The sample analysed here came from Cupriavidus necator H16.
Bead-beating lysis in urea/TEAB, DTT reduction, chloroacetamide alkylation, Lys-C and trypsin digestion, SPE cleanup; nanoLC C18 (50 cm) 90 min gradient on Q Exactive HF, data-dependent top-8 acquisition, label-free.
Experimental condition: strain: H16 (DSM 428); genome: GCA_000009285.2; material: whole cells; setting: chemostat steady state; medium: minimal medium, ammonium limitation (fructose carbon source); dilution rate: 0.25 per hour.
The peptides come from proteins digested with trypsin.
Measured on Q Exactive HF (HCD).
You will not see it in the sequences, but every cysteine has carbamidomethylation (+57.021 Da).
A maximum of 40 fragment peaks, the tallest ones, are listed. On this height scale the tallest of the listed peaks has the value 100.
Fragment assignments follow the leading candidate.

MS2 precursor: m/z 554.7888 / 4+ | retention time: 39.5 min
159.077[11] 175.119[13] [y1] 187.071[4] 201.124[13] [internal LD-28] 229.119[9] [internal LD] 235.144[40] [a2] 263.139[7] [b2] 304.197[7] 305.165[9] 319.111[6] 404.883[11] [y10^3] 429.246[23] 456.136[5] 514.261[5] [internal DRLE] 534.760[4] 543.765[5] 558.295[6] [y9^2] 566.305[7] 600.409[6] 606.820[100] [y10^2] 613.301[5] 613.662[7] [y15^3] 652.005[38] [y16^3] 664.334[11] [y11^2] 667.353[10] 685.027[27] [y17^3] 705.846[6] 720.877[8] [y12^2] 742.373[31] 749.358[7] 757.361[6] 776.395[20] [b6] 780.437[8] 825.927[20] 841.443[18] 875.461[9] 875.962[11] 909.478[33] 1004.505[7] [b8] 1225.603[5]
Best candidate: YVDRLELDPERLQAVDER
Estimated probability: 90%
Precursor error: +1.3 ppm | Matched intensity: 56% | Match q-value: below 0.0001 | Taxon: Cupriavidus necator | Measured neutral mass: 2215.126 Da